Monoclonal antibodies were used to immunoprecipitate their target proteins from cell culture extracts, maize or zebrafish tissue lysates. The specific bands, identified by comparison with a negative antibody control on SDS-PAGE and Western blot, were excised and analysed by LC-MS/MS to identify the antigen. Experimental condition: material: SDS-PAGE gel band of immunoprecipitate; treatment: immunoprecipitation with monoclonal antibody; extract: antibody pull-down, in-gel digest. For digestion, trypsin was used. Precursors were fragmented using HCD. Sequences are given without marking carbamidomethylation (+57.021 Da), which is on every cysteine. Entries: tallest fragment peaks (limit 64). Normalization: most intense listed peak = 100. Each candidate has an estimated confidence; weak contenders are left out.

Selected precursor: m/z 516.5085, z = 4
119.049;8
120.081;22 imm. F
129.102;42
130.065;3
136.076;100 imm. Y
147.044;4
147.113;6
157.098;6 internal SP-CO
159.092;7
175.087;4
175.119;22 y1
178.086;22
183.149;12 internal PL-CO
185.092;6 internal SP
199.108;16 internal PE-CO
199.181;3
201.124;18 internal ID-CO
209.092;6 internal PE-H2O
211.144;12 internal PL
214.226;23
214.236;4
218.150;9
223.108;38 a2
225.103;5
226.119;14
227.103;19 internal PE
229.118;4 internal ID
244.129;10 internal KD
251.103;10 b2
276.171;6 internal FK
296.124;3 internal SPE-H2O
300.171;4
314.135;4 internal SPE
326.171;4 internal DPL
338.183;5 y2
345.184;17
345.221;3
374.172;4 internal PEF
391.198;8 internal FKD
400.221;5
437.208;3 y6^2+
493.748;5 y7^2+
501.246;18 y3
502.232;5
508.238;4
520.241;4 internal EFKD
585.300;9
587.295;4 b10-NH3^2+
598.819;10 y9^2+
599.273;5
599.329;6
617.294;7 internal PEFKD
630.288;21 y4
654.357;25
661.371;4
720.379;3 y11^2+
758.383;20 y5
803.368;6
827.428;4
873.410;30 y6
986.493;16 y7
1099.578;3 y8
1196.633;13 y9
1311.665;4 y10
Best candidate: YSPEFKDPLIDKEYYR
ID confidence: 0.99
Calculated mass: 2062.0048 Da; Matched intensity: 66%; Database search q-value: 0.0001; Protein: Small ribosomal subunit protein uS7m (MRPS7, Q9Y2R9); Species: Homo sapiens; Observed mass: 2062.005 Da; Order not fixed by the main ion series: Y1-S2, P3-F5